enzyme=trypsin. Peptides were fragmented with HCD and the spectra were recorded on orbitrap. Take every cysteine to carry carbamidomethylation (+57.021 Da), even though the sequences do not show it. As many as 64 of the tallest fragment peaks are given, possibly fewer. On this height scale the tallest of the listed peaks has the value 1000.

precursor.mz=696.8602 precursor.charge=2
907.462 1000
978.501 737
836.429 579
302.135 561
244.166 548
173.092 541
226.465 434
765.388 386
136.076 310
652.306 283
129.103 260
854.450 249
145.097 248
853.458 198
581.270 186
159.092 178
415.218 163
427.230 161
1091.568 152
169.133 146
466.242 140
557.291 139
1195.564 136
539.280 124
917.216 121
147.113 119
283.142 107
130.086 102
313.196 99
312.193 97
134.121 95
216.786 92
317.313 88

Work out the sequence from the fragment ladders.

Precursor neutral mass is 1391.706 Da (m/z 696.8602, charge state 2+).

y ions, from the C-terminus, starting at water plus a proton (19.018):
y ion 466.242: +447.224 = residues left unassigned
y ion 581.270: +115.028 = D
y ion 652.306: +71.036 = A
y ion 765.388: +113.082 = L/I
y ion 836.429: +71.041 = A
y ion 907.462: +71.033 = A
y ion 978.501: +71.039 = A
Intact peptide (MH+) less the final y ion: 414.21 = residues left unassigned

From the N-terminus, the b series, with one proton (1.007) as its origin:
b2 173.092: +172.085 = tentatively A + T, order unknown
b3 302.135: +129.043 = E
b4 415.218: +113.083 = L/I
b6 557.291: +142.073 = maybe A + A

That gives <gap 172.085>ELAAALAD<gap 447.224>; these steps do not settle the rest. Leu and Ile weigh the same, so both are written L.

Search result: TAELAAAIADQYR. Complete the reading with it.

TA accounts for the 172.085 gap (calc. 172.085).
QYR accounts for the 447.224 gap (calc. 447.223).
Whole peptide: calculated 1391.704 Da, measured 1391.706.

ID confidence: near certain
Annotated peaks:
y3 466.242
y4 581.270
y5 652.306
y6 765.388
y7 836.429
y8 907.462
y9 978.501
b2 173.092
b3 302.135
b4 415.218
b6 557.291
b6-H2O 539.280
a2 145.097
Y immonium 136.076